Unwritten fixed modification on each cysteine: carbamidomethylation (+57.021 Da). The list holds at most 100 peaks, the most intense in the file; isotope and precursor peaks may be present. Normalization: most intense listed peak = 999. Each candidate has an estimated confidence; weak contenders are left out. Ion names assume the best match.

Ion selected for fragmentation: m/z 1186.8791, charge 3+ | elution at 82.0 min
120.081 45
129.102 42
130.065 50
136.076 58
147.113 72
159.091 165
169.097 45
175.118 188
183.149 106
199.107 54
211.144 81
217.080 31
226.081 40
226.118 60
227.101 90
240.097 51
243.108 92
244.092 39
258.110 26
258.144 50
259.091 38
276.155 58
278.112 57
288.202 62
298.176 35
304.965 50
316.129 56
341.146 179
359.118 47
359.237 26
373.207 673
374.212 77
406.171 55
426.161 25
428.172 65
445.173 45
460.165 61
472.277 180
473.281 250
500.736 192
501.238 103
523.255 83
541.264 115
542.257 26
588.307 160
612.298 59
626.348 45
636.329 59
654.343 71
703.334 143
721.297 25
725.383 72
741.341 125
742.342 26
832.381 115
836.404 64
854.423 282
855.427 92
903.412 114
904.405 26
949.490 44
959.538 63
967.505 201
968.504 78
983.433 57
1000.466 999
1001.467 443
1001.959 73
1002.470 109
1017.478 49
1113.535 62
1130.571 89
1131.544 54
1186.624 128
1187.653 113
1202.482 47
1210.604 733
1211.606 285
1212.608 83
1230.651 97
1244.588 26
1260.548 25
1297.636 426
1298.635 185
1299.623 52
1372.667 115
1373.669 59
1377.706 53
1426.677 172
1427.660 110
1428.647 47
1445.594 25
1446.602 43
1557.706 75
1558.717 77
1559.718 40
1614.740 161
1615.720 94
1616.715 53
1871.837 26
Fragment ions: 136.076 -> imm. Y, 159.091 -> imm. W, 169.097 -> int(PA), 175.118 -> y_1, 183.149 -> a_2, 211.144 -> b_2, 217.080 -> int(ES), 226.118 -> int(PQ), 240.097 -> int(EQ-18), 243.108 -> int(NQ), 244.092 -> int(QD), 258.110 -> int(EQ), 259.091 -> int(EE), 278.112 -> int(YN), 288.202 -> y_2, 298.176 -> int(SPL), 316.129 -> int(WE), 341.146 -> int(PQD), 359.237 -> y_3, 406.171 -> int(YNQ), 445.173 -> int(WEE), 473.281 -> y_4, 500.736 -> y_9^2, 501.238 -> y_9^2 M+1, 523.255 -> b_5-18, 541.264 -> b_5, 588.307 -> y_5, 612.298 -> int(PQDSIA), 626.348 -> a_6, 636.329 -> b_6-18, 654.343 -> b_6, 703.334 -> y_6, 725.383 -> b_7, 832.381 -> y_7, 836.404 -> b_8-18, 854.423 -> b_8, 855.427 -> b_8 M+1, 903.412 -> y_8, 949.490 -> b_9-18, 967.505 -> b_9, 968.504 -> b_9 M+1, 983.433 -> y_9-17, 1000.466 -> y_9, 1001.467 -> y_9 M+1, 1002.470 -> y_9 M+2, 1130.571 -> b_10, 1210.604 -> y_11, 1211.606 -> y_11 M+1, 1212.608 -> y_11 M+2, 1297.636 -> y_12, 1298.635 -> y_12 M+1, 1372.667 -> b_12, 1373.669 -> b_12 M+1, 1426.677 -> y_13, 1557.706 -> y_14, 1558.717 -> y_14 M+1, 1559.718 -> y_14 M+2, 1614.740 -> y_15, 1871.837 -> y_17
Interpretation: IPQDSIAEIYNQWEEQGMESPLPAEDDNAIR
Confidence in the match: almost certain, 99%
Modified residues: none
Mass error: -2.9 ppm
Share of listed intensity explained: 72%
Backbone bonds with an ion: 23 of 30
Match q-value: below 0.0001
Protein match: Nuclear pore complex protein Nup107 (Nup107, Q8BH74)
Precursor neutral mass: 3557.615 Da
Order not shown by the fragments: I1-P2, Q3-S5, N11-Q12, W13-E14, E15-Q16, P21-L22

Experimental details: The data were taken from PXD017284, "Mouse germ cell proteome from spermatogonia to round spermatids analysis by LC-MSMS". Taxon: Mus musculus. Proteomic profiling of mouse male germ cells isolated at nine sub-stages of spermatogenesis, from spermatogonia through meiosis to round spermatids. Each sample's peptides were split into five high-pH fractions and each fraction was analysed three times. Experimental condition: material: male germ cells; fraction: fraction 1. Peptides were generated by digestion with trypsin. Precursors were fragmented using HCD; instrument: Q Exactive HF.